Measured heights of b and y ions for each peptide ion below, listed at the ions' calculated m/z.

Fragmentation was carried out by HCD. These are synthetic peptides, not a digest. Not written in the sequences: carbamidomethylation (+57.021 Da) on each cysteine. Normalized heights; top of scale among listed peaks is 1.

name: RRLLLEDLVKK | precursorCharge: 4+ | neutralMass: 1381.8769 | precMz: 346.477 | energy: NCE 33
#|m/z|RelativeIntensity|assignment
1|147.113|0.10|y1+
2|157.108|0.03|b2++
3|213.650|0.04|b3++
4|244.184|0.02|y4++
5|270.192|0.11|b4++
6|275.208|0.16|y2+
7|326.734|0.16|b5++
8|374.276|0.10|y3+
9|391.256|0.28|b6++
10|448.769|1.00|b7++
11|487.360|0.02|y4+
12|505.311|0.04|b8++
13|539.378|0.02|b4+
14|602.387|0.01|y5+
//

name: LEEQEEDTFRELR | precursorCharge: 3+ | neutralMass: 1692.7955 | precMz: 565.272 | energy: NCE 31
#|m/z|RelativeIntensity|assignment
1|175.119|0.06|y1+
2|243.134|0.23|b2+
3|288.203|0.06|y2+
4|372.177|0.03|b3+
5|411.235|0.20|y6++
6|417.246|0.03|y3+
7|468.749|0.09|y7++
8|533.270|0.17|y8++
9|597.791|0.25|y9++
10|661.820|0.24|y10++
11|726.342|1.00|y11++
12|790.863|0.54|y12++
13|821.463|0.02|y6+
//

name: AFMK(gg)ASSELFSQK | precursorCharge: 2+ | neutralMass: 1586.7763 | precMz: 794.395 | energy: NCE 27
#|m/z|RelativeIntensity|assignment
1|147.113|0.06|y1+
2|219.113|0.22|b2+
3|275.171|0.06|y2+
4|350.153|0.05|b3+
5|362.203|0.27|y3+
6|509.272|0.18|y4+
7|592.291|0.24|b4+
8|619.822|0.33|y10++
9|622.356|0.12|y5+
10|663.328|0.17|b5+
11|685.343|0.67|y11++
12|750.360|0.07|b6+
13|751.398|0.08|y6+
14|758.877|0.10|y12++
15|837.392|0.02|b7+
16|838.430|0.20|y7+
17|925.463|0.63|y8+
18|966.435|0.03|b8+
19|996.500|1.00|y9+
20|1079.519|0.06|b9+
21|1226.587|0.08|b10+
22|1238.638|0.24|y10+
23|1313.620|0.02|b11+
24|1369.678|0.10|y11+
25|1441.678|0.02|b12+
//

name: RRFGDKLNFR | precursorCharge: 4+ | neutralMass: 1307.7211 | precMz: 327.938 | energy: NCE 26
#|m/z|RelativeIntensity|assignment
1|157.108|0.04|b2++
2|175.119|0.17|y1+
3|259.153|0.01|b4++
4|275.161|0.02|y4++
5|291.840|0.13|b7+++
6|316.667|1.00|b5++
7|322.187|0.71|y2+
8|329.854|0.05|b8+++
9|332.847|0.02|y8+++
10|339.208|0.03|y5++
11|380.714|0.87|b6++
12|384.881|0.06|y9+++
13|396.722|0.02|y6++
14|425.233|0.08|y7++
15|436.230|0.91|y3+
16|437.256|0.25|b7++
17|494.278|0.03|b8++
18|498.767|0.05|y8++
19|549.314|0.13|y4+
20|632.326|0.02|b5+
21|677.409|0.01|y5+
//

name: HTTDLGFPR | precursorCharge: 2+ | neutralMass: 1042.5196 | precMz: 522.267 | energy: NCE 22
#|m/z|RelativeIntensity|assignment
1|175.119|0.02|y1+
2|239.114|1.00|b2+
3|272.172|0.09|y2+
4|340.162|0.04|b3+
5|419.240|0.03|y3+
6|453.738|0.03|y8++
7|455.188|0.37|b4+
8|476.262|0.12|y4+
9|568.273|0.11|b5+
10|589.346|0.43|y5+
11|625.294|0.03|b6+
12|704.373|0.10|y6+
13|772.362|0.10|b7+
14|805.420|0.98|y7+
15|906.468|0.70|y8+
//

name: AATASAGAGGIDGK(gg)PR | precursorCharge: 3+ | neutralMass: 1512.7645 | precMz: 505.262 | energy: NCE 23
#|m/z|RelativeIntensity|assignment
1|143.081|0.12|b2+
2|175.119|0.01|y1+
3|244.129|0.10|b3+
4|272.172|0.14|y2+
5|286.169|0.03|y4++
6|315.166|0.06|b4+
7|343.683|0.10|y5++
8|400.225|0.05|y6++
9|402.198|0.03|b5+
10|428.735|0.04|y7++
11|457.246|0.09|y8++
12|473.235|0.02|b6+
13|492.765|0.04|y9++
14|514.310|0.02|y3+
15|521.275|0.18|y10++
16|556.794|0.20|y11++
17|571.331|0.14|y4+
18|600.310|0.60|y12++
19|635.829|0.30|y13++
20|658.315|0.01|b9+
21|686.358|1.00|y5+
22|715.337|0.03|b10+
23|721.871|0.05|y15++
24|799.442|0.04|y6+
25|856.464|0.04|y7+
26|913.485|0.10|y8+
27|984.522|0.02|y9+
28|1041.544|0.03|y10+
//

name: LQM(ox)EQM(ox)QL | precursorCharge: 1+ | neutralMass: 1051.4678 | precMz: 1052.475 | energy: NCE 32
#|m/z|RelativeIntensity|assignment
1|242.150|0.98|b2+
2|260.160|0.33|y2+
3|389.185|1.00|b3+
4|407.196|0.77|y3+
5|518.228|0.83|b4+
6|535.254|0.83|y4+
7|646.286|0.62|b5+
8|793.322|0.48|b6+
9|811.332|0.28|y6+
10|921.380|0.17|b7+
//

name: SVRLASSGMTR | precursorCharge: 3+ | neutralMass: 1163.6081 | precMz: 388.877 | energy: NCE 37
#|m/z|RelativeIntensity|assignment
1|172.108|0.11|b3++
2|175.119|0.90|y1+
3|187.108|0.15|b2+
4|276.167|0.49|y2+
5|343.209|0.78|b3+
6|407.207|0.34|y3+
7|456.293|0.26|b4+
8|464.229|1.00|y4+
9|489.761|0.10|y9++
10|527.330|0.38|b5+
11|551.261|0.37|y5+
12|614.362|0.17|b6+
13|638.293|0.20|y6+
//

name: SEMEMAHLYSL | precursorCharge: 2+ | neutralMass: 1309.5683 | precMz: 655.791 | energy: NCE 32
#|m/z|RelativeIntensity|assignment
1|110.071|0.16|immonium H
2|132.102|0.36|y1+
3|217.082|1.00|b2+
4|219.134|0.48|y2+
5|348.122|0.08|b3+
6|417.713|0.03|y7++
7|477.165|0.08|b4+
8|608.205|0.02|b5+
9|632.340|0.14|y5+
10|679.243|0.05|b6+
11|703.377|0.08|y6+
12|816.302|0.19|b7+
13|834.418|0.18|y7+
14|929.386|0.27|b8+
15|963.460|0.22|y8+
16|1092.449|0.13|b9+
17|1094.501|0.21|y9+
//

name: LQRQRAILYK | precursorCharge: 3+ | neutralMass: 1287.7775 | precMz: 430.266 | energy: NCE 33
#|m/z|RelativeIntensity|assignment
1|147.113|0.32|y1+
2|242.150|0.03|b2+
3|310.176|0.12|y2+
4|341.709|0.15|b5++
5|377.228|0.22|b6++
6|398.251|0.03|b3+
7|423.260|0.03|y3+
8|433.770|0.77|b7++
9|490.312|1.00|b8++
10|524.325|0.01|y8++
11|571.843|0.35|b9++
12|588.354|0.01|y9++
13|866.532|0.02|b7+
14|979.616|0.03|b8+
//

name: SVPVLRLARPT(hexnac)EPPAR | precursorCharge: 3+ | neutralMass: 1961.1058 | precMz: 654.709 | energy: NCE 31
#|m/z|RelativeIntensity|assignment
1|175.119|0.70|y1+
2|187.108|0.21|b2+
3|440.262|0.80|y4+
4|496.822|0.42|b9++
5|599.315|0.09|y9++
6|655.857|0.25|y10++
7|733.907|0.05|y11++
8|761.933|1.00|b12++
9|858.986|0.17|b14++
10|888.510|0.32|y14++
11|894.504|0.91|b15++
12|970.484|0.24|y7+
//

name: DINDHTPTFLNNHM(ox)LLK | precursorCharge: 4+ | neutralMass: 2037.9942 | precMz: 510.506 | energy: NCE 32
#|m/z|RelativeIntensity|assignment
1|147.113|0.85|y1+
2|229.118|0.54|b2+
3|260.197|0.31|y2+
4|329.191|0.15|y5++
5|373.281|0.15|y3+
6|443.234|0.31|y7++
7|448.576|0.15|y11+++
8|499.776|0.31|y8++
9|520.316|0.23|y4+
10|527.945|0.23|y13+++
11|566.287|0.23|y14+++
12|573.310|0.31|y9++
13|604.302|1.00|y15+++
14|623.834|0.23|y10++
15|657.375|0.23|y5+
16|672.361|1.00|y11++
17|722.884|0.38|y12++
18|771.418|0.31|y6+
19|885.461|0.62|y7+
20|998.545|0.23|y8+
//

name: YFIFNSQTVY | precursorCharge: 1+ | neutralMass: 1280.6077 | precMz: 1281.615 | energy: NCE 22
#|m/z|RelativeIntensity|assignment
1|311.139|0.08|b2+
2|424.223|0.13|b3+
3|510.256|0.08|y4+
4|571.292|0.08|b4+
5|597.288|0.04|y5+
6|685.334|0.28|b5+
7|711.331|0.12|y6+
8|772.366|0.29|b6+
9|858.399|0.23|y7+
10|900.425|0.46|b7+
11|971.483|0.13|y8+
12|1001.473|0.58|b8+
13|1100.541|1.00|b9+
//